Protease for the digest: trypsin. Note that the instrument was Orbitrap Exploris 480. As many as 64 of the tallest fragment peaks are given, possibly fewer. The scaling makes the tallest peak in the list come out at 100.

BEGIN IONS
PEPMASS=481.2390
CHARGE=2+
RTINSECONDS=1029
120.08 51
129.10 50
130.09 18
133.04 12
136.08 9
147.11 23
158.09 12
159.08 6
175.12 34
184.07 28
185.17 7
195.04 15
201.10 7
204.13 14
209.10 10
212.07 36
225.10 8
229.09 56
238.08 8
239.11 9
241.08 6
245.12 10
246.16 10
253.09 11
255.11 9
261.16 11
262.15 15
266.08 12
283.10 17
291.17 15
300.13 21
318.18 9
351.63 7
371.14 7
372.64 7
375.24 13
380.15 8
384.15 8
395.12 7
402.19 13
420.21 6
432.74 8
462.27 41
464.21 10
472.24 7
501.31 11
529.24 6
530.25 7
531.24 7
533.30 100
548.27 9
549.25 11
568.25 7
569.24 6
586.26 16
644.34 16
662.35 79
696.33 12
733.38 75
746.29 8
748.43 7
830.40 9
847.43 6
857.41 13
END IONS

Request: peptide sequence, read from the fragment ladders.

The precursor at m/z 481.2390 with charge 2+ has a neutral mass of 960.463 Da.

The y ions, taken from the C-terminus, build up from water plus a proton (19.018):
y1 175.12: +156.10 = R
y2 262.15: +87.03 = S
y3 375.24: +113.09 = L/I
y4 462.27: +87.03 = S
y5 533.30: +71.03 = A
y6 662.35: +129.05 = E
y7 733.38: +71.03 = A
y8 847.43: +114.05 = N
How far from the last y ion to MH+? 114.04 = N

b series read N-terminus first; origin at a proton (1.007):
b2 229.09: +228.08 = a gap, perhaps M + P, or N + N
b3 300.13: +71.04 = A

The spectrum is assigned to NNAEASISR, calculated mass 960.462 Da. Telling L from I takes more than these masses.

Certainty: 99%
Labelled peaks: [(175.12, "y1"), (262.15, "y2"), (375.24, "y3"), (462.27, "y4"), (533.30, "y5"), (662.35, "y6"), (733.38, "y7"), (847.43, "y8"), (229.09, "b2"), (300.13, "b3"), (158.09, "y1-17"), (245.12, "y2-17"), (644.34, "y6-18"), (830.40, "y8-17"), (212.07, "b2-17"), (283.10, "b3-17"), (569.24, "b6-18"), (201.10, "a2"), (472.24, "prec-18^2"), (159.08, "internal AS")]